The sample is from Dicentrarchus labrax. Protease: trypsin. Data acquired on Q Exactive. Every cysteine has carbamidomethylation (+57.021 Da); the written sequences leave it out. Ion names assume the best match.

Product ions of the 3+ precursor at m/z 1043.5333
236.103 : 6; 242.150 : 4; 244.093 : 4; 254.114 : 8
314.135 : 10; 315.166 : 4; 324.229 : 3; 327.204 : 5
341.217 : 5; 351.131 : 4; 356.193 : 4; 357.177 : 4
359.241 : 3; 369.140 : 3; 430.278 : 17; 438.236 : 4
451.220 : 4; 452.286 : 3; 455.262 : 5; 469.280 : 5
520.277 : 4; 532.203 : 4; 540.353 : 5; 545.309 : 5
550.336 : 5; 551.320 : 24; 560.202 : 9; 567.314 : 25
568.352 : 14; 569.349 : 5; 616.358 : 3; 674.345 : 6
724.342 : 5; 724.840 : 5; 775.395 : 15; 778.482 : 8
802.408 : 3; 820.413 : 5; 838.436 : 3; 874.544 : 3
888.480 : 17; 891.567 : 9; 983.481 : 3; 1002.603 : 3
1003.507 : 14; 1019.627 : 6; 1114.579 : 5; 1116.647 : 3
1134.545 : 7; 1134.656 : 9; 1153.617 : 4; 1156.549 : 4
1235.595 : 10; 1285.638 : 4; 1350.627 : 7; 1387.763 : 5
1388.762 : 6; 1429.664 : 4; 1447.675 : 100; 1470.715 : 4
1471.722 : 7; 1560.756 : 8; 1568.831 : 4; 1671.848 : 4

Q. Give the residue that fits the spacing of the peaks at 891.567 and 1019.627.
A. Gap: 128.060 | Match: glutamine (Q) | Residue mass: 128.059

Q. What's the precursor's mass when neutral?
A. 3127.578 Da [(m/z − 1.00728) × 3].

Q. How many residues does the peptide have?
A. 28 residues long.

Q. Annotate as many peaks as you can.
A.
m/z 242.150: b2
m/z 244.093: internal QD
m/z 314.135: internal PDT
m/z 324.229: internal LPL
m/z 327.204: internal LVN
m/z 341.217: b3
m/z 357.177: internal LQD
m/z 359.241: y3
m/z 430.278: y4
m/z 438.236: b4-17
m/z 451.220: internal SSYI
m/z 452.286: internal PLLQ
m/z 455.262: b4
m/z 545.309: y5
m/z 550.336: b5-18
m/z 551.320: b5-17
m/z 560.202: internal PDTMD
m/z 567.314: internal PLLQD
m/z 674.345: y6
m/z 724.342: y13(2+)
m/z 724.840: y13(2+) M+1
m/z 775.395: y7
m/z 778.482: b7
m/z 874.544: b8-17
m/z 888.480: y8
m/z 891.567: b8
m/z 1002.603: b9-17
m/z 1003.507: y9
m/z 1019.627: b9
m/z 1116.647: b10-18
m/z 1134.545: y10
m/z 1134.656: b10
m/z 1235.595: y11
m/z 1350.627: y12
m/z 1387.763: b13-18
m/z 1388.762: b13-18 M+1
m/z 1429.664: y13-18
m/z 1447.675: y13
m/z 1560.756: y14
m/z 1568.831: b14

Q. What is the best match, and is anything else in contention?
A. QLVNLPLLQDPSSYIPDTMDLTEDALAR
Certainty: very strong

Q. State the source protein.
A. 4'-phosphopantetheine phosphatase (pank4, A0A8C4IEZ1), residues 416 to 443.